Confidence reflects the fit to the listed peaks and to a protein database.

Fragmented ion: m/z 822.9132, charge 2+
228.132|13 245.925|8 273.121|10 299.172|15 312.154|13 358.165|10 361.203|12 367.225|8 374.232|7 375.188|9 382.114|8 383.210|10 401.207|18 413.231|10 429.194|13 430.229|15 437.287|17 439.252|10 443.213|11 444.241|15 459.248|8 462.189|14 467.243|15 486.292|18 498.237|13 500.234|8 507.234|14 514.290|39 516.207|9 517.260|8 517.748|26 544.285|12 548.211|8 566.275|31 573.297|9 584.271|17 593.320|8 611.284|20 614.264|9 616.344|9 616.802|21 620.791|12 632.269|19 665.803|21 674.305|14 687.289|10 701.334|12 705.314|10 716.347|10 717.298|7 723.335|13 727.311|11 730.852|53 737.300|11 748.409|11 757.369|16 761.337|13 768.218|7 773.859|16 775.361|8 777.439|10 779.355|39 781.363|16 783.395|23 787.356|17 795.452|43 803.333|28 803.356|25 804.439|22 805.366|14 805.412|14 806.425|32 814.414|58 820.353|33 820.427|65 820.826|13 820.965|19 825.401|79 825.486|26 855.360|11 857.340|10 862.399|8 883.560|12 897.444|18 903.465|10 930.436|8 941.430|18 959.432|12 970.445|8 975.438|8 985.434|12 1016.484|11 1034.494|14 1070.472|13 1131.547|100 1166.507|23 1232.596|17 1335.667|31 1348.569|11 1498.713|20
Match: LALDTPHNSGSELYK (confidence 0.99)
Modified residues: none; Elemental formula: C72H113N19O25; Mass error: -2.2 ppm; Bonds covered: 9 of 14; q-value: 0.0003; Neutral mass: 1643.812 Da; Stretches of unproven order: L1-A2, S9-L13
Peaks accounted for:
mz,ion
401.21,internal ALDT
413.23,b_4+
486.29,a_5+
514.29,b_5+
517.75,y_9++
566.28,y_10++
593.32,b_6-H2O+
616.80,y_11++
665.80,y_12-NH3++
674.31,y_12++
730.85,y_13++
748.41,b_7+
757.37,y_14-H2O++
783.40,y_7+
814.41,p-NH3++
897.44,y_8+
1016.48,y_9-H2O+
1034.49,y_9+
1131.55,y_10+
1232.60,y_11+
1335.67,b_13+
1498.71,b_14+

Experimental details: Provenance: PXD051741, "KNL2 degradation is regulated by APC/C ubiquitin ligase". The sample was obtained from Arabidopsis thaliana. Experimental condition: extract: IgG bead affinity purification, in-gel tryptic digest. Peptides were produced with trypsin as the protease. Data were collected on maXis.